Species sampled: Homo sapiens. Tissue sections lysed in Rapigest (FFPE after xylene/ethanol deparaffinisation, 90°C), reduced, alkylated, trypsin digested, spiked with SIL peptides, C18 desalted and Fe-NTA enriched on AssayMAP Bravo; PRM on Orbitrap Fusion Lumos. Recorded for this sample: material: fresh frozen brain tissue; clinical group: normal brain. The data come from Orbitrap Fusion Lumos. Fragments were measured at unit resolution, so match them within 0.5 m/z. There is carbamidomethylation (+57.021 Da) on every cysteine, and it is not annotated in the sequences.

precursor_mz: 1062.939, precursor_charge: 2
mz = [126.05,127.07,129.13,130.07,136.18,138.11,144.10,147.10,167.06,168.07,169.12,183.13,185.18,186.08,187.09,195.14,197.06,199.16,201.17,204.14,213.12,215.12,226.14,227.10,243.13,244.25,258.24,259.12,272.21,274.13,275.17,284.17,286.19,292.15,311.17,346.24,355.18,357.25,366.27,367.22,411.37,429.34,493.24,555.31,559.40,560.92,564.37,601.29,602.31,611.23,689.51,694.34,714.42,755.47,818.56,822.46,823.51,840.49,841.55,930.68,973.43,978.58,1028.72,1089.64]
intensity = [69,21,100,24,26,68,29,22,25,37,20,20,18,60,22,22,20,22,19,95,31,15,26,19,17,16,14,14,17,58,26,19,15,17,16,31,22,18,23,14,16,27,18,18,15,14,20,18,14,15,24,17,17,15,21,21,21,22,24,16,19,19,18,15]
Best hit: unidentified
Measured neutral mass: 2123.863 Da